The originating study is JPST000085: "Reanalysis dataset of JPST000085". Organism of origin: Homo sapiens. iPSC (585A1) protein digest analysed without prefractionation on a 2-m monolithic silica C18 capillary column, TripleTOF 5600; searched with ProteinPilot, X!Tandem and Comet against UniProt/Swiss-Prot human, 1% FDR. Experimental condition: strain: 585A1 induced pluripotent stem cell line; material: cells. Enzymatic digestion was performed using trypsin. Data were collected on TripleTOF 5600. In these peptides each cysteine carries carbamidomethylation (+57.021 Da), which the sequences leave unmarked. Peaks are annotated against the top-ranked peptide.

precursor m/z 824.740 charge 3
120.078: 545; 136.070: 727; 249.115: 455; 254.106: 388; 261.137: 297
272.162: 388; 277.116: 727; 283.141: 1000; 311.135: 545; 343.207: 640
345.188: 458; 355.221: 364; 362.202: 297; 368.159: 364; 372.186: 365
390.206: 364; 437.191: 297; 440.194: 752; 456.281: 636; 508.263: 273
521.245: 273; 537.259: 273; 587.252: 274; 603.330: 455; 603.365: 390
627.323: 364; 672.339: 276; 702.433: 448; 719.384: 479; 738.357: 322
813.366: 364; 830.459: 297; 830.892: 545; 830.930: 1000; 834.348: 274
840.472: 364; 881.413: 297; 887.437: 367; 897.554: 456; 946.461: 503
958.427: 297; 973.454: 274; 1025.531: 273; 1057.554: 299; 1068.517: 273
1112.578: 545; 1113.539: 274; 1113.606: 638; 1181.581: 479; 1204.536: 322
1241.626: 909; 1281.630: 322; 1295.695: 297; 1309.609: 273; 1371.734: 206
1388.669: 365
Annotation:
m/z 343.207: y3
m/z 603.365: y5
m/z 702.433: y6
m/z 1112.578: y10
m/z 1241.626: y11
m/z 1388.669: y12
m/z 738.357: y13++
m/z 311.135: b2
m/z 587.252: b4
m/z 283.141: a2
m/z 120.078: immonium F
Match: YFEFLLPSSFESEGHVFIAPR
ID confidence: 90%
PTMs: none
Chemical formula: C119H166N26O32
Matched intensity: 25%
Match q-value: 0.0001